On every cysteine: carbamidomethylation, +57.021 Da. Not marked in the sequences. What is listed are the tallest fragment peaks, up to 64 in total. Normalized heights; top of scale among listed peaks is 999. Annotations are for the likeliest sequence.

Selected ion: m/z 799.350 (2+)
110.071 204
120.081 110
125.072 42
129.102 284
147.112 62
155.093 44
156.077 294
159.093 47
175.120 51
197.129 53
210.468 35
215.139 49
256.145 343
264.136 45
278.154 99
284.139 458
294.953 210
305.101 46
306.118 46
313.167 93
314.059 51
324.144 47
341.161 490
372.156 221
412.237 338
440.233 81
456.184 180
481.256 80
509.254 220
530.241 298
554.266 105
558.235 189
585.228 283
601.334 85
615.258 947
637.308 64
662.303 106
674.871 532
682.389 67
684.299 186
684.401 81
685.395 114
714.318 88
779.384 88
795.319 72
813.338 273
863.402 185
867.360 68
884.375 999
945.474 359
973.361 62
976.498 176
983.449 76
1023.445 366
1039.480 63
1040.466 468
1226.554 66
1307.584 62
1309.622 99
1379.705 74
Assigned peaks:
* 156.08 = y1
* 456.18 = y4
* 585.23 = y5
* 684.30 = y6
* 813.34 = y7
* 884.38 = y8
* 983.45 = y9
* 1040.47 = y10
* 1226.55 = y11
* 662.30 = y12++
* 372.16 = b3
* 558.24 = b4
* 615.26 = b5
* 1023.45 = y10-NH3
* 530.24 = a4
* 256.15 = internal-PW-CO
* 284.14 = internal-PW
* 341.16 = internal-PWG
* 440.23 = internal-PWGV
* 110.07 = immonium H
* 159.09 = immonium W
ID: [Gln->pyro-Glu]-QYPWGVAEVENGEH
Confidence: very high
Could also be: nothing close
Calculated monoisotopic mass: 1596.6845 Da
Precursor neutral mass: 1596.685 Da
Order not shown by the fragments: Q1-Y2, N11-E13

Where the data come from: Material from Homo sapiens was analysed. Ion dissociation was performed by HCD.